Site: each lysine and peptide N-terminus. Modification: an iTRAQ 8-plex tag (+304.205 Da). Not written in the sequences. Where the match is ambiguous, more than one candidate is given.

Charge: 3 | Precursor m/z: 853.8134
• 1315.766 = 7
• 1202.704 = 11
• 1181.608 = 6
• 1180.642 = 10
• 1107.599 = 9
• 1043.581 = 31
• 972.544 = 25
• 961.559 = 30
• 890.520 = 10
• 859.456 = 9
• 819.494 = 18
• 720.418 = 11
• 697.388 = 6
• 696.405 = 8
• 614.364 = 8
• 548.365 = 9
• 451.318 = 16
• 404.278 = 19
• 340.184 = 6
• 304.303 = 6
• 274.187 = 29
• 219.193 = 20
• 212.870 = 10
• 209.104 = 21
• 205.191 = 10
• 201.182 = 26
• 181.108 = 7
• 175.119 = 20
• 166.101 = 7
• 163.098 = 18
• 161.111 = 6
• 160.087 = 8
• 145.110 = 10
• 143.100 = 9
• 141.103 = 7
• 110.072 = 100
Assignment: NSTLVAALGALHALYM(ox)PLEVR [high]
Theoretical neutral mass: 2558.4197 Da
Source protein: Zgc:152830 (A0A3Q1FQX3)
Taxon: Acanthochromis polyacanthus
Fragment matches: 110.07 imm H | 175.12 y1 | 181.11 int. HA-CO | 209.10 int. HA | 274.19 y2 | 340.18 int. PLE | 696.41 y6-CH4SO | 720.42 b4 | 819.49 b5 | 890.52 b6 | 961.56 b7 | 972.54 y8-CH4SO | 1043.58 y9-CH4SO | 1180.64 y10-CH4SO | 1202.70 b10

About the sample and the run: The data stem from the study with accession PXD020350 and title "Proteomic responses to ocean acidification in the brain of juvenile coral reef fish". Biological source: Acanthochromis polyacanthus. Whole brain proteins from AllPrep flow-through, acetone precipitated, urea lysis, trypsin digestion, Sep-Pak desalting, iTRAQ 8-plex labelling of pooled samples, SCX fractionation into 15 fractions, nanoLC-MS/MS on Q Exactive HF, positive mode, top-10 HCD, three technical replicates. Conditions of this sample: material: whole brain; time: juvenile, 5 weeks old; extract: protein, tryptic peptides, SCX fractionated; mixed channels: control and elevated CO2 (short-term, long-term, inter-generational) for sensitive and tolerant parental phenotypes. The proteins had been digested by trypsin. The peptides were measured on Q Exactive HF.